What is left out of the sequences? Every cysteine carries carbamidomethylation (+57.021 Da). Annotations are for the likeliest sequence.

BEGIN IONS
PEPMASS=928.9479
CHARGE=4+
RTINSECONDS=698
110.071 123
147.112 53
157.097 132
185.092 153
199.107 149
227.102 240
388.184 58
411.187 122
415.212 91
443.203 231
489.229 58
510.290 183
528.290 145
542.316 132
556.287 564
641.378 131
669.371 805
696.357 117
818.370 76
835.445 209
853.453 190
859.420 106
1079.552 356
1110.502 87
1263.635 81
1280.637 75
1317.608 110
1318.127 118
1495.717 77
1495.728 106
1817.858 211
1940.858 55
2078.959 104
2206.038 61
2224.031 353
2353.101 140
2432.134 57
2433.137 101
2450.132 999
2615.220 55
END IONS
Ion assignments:
- y1 +K, 147.112
- y4 +SYL, 510.290
- y6 +AD, 696.357
- y7 +Y, 859.420
- y12, 1280.637
- y14 +SQ, 1495.717
- y17 +GQH, 1817.858
- y21, 2224.031
- y22 +E, 2353.101
- y23 +P, 2450.132
- y25²⁺ +PS, 1317.608
- b4, 443.203
- b5 +L, 556.287
- b6 +L, 669.371
- b8 +PS, 853.453
- b10 +PE, 1079.552
- b12 +PS, 1263.635
- b23, 2433.137
- y21-H2O, 2206.038
- y23-H2O, 2432.134
- b8-H2O, 835.445
- a5, 528.290
- a6, 641.378
- VG internal, 157.097
- PS internal, 185.092
- PE-CO internal, 199.107
- PE internal, 227.102
- PSPE internal, 411.187
- imm H, 110.071
Call: SFAHLLPSPEPSPEGSYVGQHSQGLGGHYADSYLK
Match confidence: high, 90%
Chemical formula: C167H242N44O53 | Share of listed intensity explained: 87% | Bonds covered: 15 of 34 | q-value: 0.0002 | Observed mass: 3711.762 Da | Residues the ladder does not order: S1-H4, P7-S8, P9-E10, P11-S12, G15-V18, G19-H21, S22-Q23, G24-H28, A30-D31, S32-L34

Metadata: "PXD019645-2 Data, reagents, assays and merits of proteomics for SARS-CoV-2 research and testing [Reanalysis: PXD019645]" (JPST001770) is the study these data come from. Digestion: trypsin. Recorded on Orbitrap Fusion Lumos.